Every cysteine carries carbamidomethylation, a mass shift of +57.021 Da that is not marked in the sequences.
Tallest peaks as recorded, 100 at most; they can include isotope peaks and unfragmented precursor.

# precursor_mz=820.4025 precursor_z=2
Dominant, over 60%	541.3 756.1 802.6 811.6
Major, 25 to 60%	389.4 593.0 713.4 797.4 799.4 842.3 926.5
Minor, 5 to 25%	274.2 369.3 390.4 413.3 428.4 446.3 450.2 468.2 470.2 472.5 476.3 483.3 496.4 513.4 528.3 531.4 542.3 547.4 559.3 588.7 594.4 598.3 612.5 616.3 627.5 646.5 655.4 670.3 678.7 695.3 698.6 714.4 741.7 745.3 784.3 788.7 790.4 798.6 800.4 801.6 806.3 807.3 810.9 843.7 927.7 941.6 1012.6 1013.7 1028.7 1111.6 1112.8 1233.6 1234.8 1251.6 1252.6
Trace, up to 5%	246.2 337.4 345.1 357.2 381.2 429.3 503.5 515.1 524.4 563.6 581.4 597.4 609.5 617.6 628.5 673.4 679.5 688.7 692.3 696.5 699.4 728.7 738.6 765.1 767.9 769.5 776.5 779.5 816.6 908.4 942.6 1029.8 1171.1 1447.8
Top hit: DGGAQVVAVEPGSPAER at M+1 (confidence 0.90)
Modifications: none; Explained intensity: 26%; Backbone bonds with an ion: 8 of 16; Order taken from the database: D1-Q5, S13-R17
Assignments: 357.2 [y3-H2O], 429.3 [b5], 528.3 [b6], 547.4 [y11-H2O^2], 559.3 [y5], 598.3 [y6-H2O], 609.5 [b7-H2O], 616.3 [y6], 627.5 [b7], 628.5 [b7 isotope], 695.3 [y7-H2O], 713.4 [y7], 714.4 [y7 isotope], 769.5 [a9], 779.5 [b9-H2O], 797.4 [b9], 798.6 [b9 isotope], 842.3 [y8], 908.4 [b10-H2O], 926.5 [b10], 927.7 [b10 isotope], 941.6 [y9], 942.6 [y9 isotope], 1012.6 [y10], 1013.7 [y10 isotope], 1111.6 [y11], 1112.8 [y11 isotope], 1447.8 [b16-NH3]

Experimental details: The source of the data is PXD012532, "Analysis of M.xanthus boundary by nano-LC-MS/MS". Taxonomy: Myxococcus xanthus DK 1622. Conditions of this sample: strain: DK1622; material: colony cells from interaction zone; medium: CTT agar (1.5%); pairing: wild type with wild type (non-boundary); genotype: wild type. The proteins were cleaved with trypsin. MS2 spectra: CID, acquired on LTQ Orbitrap Velos. Fragment tolerance: 0.5 m/z.